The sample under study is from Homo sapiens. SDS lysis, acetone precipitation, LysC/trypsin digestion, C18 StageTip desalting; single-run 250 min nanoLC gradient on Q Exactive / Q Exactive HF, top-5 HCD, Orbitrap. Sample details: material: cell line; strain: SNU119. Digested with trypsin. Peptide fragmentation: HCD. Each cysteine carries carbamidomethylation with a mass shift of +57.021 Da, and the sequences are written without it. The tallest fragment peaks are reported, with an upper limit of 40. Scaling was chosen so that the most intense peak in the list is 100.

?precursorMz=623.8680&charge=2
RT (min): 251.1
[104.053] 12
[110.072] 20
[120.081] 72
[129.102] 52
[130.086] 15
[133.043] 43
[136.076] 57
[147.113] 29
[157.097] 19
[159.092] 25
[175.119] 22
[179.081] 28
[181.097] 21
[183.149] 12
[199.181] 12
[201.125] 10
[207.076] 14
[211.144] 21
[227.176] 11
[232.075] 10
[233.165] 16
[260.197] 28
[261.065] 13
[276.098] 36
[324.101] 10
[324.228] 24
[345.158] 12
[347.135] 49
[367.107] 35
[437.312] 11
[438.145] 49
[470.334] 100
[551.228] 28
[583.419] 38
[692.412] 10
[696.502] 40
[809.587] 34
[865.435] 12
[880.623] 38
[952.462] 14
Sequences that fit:
  [+43.0058]-YCALLLPLLK (99%)
Mods: carbamylation on the N-terminus | Chemical formula: C59H99N13O14S | Calculated mass: 1245.7155 Da | Explained intensity: 67% | Cleavages seen: 8 of 9 | Protein's organism: Homo sapiens
Fragment assignments: 129.102 = y1-H2O; 130.086 = y1-NH3; 133.043 = imm(C(cam)); 136.076 = imm(Y); 147.113 = y1; 179.081 = a1; 183.149 = internal-LP-CO; 199.181 = internal-LL-CO; 207.076 = b1; 211.144 = internal-LP; 227.176 = internal-LL; 232.075 = internal-CA; 260.197 = y2; 324.228 = internal-LLP; 345.158 = internal-CAL; 367.107 = b2; 437.312 = internal-LLLP; 438.145 = b3; 470.334 = y4; 551.228 = b4; 583.419 = y5; 696.502 = y6; 809.587 = y7; 880.623 = y8